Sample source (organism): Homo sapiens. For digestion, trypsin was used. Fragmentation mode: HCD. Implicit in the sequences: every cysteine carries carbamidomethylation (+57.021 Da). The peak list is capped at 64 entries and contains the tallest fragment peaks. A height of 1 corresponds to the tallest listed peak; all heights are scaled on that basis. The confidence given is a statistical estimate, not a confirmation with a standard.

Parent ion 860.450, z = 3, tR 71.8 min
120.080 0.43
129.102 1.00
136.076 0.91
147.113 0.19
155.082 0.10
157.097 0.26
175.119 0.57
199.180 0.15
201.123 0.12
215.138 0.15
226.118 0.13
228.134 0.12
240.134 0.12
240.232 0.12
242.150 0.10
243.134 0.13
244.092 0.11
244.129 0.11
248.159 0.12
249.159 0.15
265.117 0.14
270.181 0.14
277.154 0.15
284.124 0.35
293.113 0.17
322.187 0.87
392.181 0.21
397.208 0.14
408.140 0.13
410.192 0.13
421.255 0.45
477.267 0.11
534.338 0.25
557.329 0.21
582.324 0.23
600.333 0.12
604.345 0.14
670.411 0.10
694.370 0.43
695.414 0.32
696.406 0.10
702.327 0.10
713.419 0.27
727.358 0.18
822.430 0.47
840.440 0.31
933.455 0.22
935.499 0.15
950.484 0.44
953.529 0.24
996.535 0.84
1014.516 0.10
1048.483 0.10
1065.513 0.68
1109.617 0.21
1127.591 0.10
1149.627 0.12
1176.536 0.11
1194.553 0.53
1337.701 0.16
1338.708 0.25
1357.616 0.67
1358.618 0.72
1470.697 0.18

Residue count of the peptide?
21 residues long.

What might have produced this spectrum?
1. (carb)-ILDKSLPADILYEDQQCLVFR [0.99]

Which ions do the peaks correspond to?
120.080 imm. F
129.102 a1
136.076 imm. Y
157.097 b1
175.119 y1
201.123 int SL
244.092 int DQ
244.129 int DK
249.159 int LY-CO
265.117 int YE-CO
270.181 b2
277.154 int LY
284.124 int PAD
293.113 int YE
322.187 y2
397.208 int LPAD
408.140 int YED
421.255 y3
534.338 y4
582.324 b5-H2O
600.333 b5
694.370 y5
695.414 b6-H2O
713.419 b6
822.430 y6
933.455 y7-NH3
950.484 y7
996.535 b9
1048.483 y8-NH3
1065.513 y8
1109.617 b10
1176.536 y9-H2O
1194.553 y9
1357.616 y10
1358.618 y10 M+1
1470.697 y11